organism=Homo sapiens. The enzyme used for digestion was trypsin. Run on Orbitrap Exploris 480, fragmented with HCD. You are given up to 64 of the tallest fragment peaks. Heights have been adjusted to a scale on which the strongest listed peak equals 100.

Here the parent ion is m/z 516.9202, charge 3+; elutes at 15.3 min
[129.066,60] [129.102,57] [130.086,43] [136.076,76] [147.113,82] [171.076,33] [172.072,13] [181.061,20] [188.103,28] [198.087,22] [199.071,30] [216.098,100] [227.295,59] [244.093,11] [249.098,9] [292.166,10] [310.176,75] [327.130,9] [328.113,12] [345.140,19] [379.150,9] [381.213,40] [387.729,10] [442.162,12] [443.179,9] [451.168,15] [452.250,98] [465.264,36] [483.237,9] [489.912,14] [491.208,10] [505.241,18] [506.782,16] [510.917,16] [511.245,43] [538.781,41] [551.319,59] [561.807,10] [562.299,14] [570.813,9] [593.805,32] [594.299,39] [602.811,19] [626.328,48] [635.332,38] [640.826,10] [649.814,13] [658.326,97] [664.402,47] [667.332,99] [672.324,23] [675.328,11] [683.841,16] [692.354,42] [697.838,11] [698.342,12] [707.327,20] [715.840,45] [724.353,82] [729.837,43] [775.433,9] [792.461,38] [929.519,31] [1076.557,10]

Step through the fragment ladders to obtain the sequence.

The precursor at m/z 516.9202 with charge 3+ has a neutral mass of 1547.739 Da.

Reading the y ions from the C-terminus, with water plus a proton (19.018) as the start:
y1 147.113: +128.095 = K
y2 310.176: +163.063 = Y
y3 381.213: +71.037 = A
y4 452.250: +71.037 = A
y5 551.319: +99.069 = V
y6 664.402: +113.083 = L/I
y7 792.461: +128.059 = Q
y8 929.519: +137.058 = H
y9 1076.557: +147.038 = M(+15.99)
Last y ion to whole peptide (MH+): 472.19 = a stretch of undetermined residues

b series from the N-terminal end, starting value H+ (1.007):
b2 216.098: +215.091 = a gap (could be N + T, or Q + S, in either order)
b3 345.140: +129.042 = E

b 345.140 plus y 1076.557 differs from the neutral mass plus two protons by 128.06 = Q

From these steps alone: [215.091 Da]EQM[+15.9949]HQLVAAYK. I and L are not distinguished.

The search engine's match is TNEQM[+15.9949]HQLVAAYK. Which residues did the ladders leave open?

TN weighs 215.091, for the gap of 215.091.
Total: 1547.740 Da calculated, 1547.739 Da from the precursor.

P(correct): 99%
Assignments:
- y1-H2O, 129.102
- y1-NH3, 130.086
- imm. Y, 136.076
- y1, 147.113
- a2, 188.103
- b2-H2O, 198.087
- b2-NH3, 199.071
- b2, 216.098
- int. NE, 244.093
- y2-H2O, 292.166
- y2, 310.176
- b3-H2O, 327.130
- b3-NH3, 328.113
- b3, 345.140
- b6^2, 379.150
- y3, 381.213
- b7^2, 443.179
- y4, 452.250
- y8^2, 465.264
- y12^3, 483.237
- b8-NH3^2, 491.208
- y9-CH4SO^2, 506.782
- precursor-H2O^3, 510.917
- precursor-NH3^3, 511.245
- y9^2, 538.781
- y5, 551.319
- y10-CH4SO^2, 570.813
- y10-NH3^2, 594.299
- y10^2, 602.811
- y11-CH4SO^2, 635.332
- y11-H2O^2, 658.326
- y6, 664.402
- y11^2, 667.332
- y12-CH4SO^2, 692.354
- y12-NH3^2, 715.840
- y12^2, 724.353
- y7-NH3, 775.433
- y7, 792.461
- y8, 929.519
- y9, 1076.557